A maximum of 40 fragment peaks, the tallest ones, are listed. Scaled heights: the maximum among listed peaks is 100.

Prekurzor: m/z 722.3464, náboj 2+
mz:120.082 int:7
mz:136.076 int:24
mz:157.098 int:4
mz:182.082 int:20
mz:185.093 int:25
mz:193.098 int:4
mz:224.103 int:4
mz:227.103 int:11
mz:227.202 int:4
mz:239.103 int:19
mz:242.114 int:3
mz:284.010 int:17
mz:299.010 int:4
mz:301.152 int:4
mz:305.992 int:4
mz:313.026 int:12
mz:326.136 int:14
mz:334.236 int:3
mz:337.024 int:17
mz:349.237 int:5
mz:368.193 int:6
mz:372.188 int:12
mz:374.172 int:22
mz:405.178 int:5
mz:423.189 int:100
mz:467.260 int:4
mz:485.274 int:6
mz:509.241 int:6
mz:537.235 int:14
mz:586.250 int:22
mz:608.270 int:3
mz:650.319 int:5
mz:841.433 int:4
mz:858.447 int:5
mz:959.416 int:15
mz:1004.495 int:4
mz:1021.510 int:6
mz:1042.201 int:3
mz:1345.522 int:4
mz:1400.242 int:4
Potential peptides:
* LSVNAPEFYPSGY [very strong]
PTMs: none
Bonds covered: 6 of 12
Observed mass: 1442.678 Da
What each peak is: {"120.082": "imm F", "136.076": "imm Y", "157.098": "internal PS-CO", "182.082": "y1+", "185.093": "internal PS", "224.103": "internal PSG-H2O", "227.103": "internal PE", "239.103": "y2+", "242.114": "internal PSG", "301.152": "internal SVN", "326.136": "y3+", "372.188": "internal SVNA", "374.172": "internal PEF", "405.178": "y4-H2O+", "423.189": "y4+", "467.260": "b5-H2O+", "485.274": "b5+", "537.235": "internal PEFY", "586.250": "y5+", "858.447": "b8+", "959.416": "y8+", "1021.510": "b9+"}

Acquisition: Species sampled: Homo sapiens. Fragmentation = HCD.